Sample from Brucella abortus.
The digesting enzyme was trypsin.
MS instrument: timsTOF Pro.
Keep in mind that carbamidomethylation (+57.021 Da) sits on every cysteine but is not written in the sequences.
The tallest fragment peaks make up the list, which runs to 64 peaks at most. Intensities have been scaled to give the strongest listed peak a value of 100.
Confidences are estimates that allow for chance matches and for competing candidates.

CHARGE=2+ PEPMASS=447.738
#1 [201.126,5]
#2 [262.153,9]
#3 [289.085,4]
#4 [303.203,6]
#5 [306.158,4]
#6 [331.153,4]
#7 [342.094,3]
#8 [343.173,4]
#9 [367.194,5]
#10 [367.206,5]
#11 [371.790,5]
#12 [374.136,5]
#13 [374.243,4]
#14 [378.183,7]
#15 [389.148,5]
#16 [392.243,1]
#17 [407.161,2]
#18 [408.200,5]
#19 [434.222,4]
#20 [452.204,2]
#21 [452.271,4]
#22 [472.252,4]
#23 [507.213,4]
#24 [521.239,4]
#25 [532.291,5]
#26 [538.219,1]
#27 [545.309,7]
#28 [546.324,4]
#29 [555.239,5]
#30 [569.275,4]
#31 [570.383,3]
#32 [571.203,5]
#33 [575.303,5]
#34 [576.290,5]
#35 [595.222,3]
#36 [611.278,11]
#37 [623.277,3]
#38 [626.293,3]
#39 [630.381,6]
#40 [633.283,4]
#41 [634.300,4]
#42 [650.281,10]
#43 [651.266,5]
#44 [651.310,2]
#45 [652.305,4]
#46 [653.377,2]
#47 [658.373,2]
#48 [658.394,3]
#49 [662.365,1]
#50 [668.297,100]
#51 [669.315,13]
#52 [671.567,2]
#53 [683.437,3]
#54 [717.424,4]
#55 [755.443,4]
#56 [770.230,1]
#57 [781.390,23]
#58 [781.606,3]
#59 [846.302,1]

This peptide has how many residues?
Peptide length = 8 residues.

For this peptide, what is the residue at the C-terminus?
Arginine, R.

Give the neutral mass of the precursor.
The neutral mass is 893.461 Da, from (m/z − 1.00728) × 2.

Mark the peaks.
y2 at 262.153, y5 at 611.278, y6 at 668.297, y7 at 781.390, y4-NH3 at 507.213, y6-H2O at 650.281, y6-NH3 at 651.266

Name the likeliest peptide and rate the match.
LIGSFDSR
Match confidence: firm, 98%

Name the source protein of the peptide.
histidine kinase (ntrY, Q57D22), residues 632 to 639.

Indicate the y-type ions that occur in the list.
y2, y5, y6 and y7.

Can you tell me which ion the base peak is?
m/z 668.297 corresponds to y6, i.e. the last 6 residues (GSFDSR), charge 1+.

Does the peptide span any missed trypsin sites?
Zero missed sites.